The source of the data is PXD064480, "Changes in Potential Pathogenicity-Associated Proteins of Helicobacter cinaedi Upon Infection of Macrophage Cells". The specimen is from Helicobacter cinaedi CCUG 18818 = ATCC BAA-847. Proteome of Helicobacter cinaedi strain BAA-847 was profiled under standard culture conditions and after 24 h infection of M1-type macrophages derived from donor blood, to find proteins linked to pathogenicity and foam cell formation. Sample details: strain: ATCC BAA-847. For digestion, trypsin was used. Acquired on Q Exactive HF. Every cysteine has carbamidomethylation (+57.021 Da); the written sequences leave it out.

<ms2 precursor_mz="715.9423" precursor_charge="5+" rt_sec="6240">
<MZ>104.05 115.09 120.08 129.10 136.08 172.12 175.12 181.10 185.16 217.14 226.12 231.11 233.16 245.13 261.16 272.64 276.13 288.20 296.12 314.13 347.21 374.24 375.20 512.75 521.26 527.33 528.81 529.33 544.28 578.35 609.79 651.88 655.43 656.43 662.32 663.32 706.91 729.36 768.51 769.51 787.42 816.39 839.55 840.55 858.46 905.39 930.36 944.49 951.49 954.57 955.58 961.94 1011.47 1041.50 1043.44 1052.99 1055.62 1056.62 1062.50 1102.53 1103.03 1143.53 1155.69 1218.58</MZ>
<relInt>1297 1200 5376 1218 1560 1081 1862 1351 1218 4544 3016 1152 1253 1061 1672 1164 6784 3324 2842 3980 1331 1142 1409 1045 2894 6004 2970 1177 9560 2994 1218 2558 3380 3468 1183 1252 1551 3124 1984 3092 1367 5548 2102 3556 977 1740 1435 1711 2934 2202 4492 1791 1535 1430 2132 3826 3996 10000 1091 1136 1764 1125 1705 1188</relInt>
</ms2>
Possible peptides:
1. YQAGHEDEIMAQEVAHIVTVPTDPQSGQPSGQR, probability 0.90
Calculated mass: 3574.6747 Da | Precursor mass error: +0.1 ppm | Explained intensity: 32% | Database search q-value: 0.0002 | From protein: Secreted protein (hcp, A0AAI8MNA1) | Position in protein: 31-63 | Species: Helicobacter cinaedi | Neutral mass: 3574.675 Da | Residues the ladder does not order: Y1-E8, M10-H16, T19-D23, P24-Q25, G27-Q28, P29-Q32
Peak labels: y1 = 175.12 | y5 = 544.28 | y5++ = 272.64 | y7 = 729.36 | y8 = 816.39 | y10 = 1041.50 | y10++ = 521.26 | b8 = 930.36 | b9 = 1043.44 | b16++ = 905.39 | b17++ = 961.94 | b18++ = 1011.47 | y10-NH3++ = 512.75 | b19-H2O++ = 1052.99 | b20-H2O++ = 1102.53 | b20-NH3++ = 1103.03 | int. PTD-H2O = 296.12 | int. PTD = 314.13 | Imm-M = 104.05 | Imm-Y = 136.08